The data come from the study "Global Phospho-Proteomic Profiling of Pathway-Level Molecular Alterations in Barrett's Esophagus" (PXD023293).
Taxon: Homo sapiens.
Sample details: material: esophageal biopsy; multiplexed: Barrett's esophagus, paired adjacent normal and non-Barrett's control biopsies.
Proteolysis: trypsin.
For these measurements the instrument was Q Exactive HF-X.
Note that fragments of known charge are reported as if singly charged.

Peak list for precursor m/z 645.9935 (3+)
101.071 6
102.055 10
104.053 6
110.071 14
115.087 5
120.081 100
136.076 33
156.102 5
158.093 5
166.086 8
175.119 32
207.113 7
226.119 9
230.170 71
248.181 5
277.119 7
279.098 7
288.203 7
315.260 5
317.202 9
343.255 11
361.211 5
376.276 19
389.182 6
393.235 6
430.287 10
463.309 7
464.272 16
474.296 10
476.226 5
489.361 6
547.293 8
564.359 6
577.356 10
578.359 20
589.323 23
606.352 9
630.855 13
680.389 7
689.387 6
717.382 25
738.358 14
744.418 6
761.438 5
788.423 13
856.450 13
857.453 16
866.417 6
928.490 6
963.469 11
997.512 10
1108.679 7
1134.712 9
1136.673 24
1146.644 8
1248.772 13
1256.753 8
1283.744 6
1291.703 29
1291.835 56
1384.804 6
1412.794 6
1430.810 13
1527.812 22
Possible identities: {"[TMT6plex]-IMDQAANPQYVWDR": "99%"}
Mods: a TMT 6/10/11-plex tag on the N-terminus
Calculated mass: 1934.9512 Da
Bond coverage: 10 of 13
Protein: CLIP-associating protein 1 (CLASP1, Q7Z460)
Residues: 118-131
Species: Homo sapiens
Observed mass: 1934.959 Da
Order not shown by the fragments: A6-N7, Y10-V11, W12-D13
Identified fragments:
175.119,y1
476.226,y3
738.358,y5
866.417,y6
963.469,y7
343.255,b1
474.296,b2
589.323,b3
717.382,b4
788.423,b5
158.093,y1-NH3
315.260,a1
689.387,a4
389.182,int PQY
101.071,immonium Q
104.053,immonium M
136.076,immonium Y
230.170,intact tag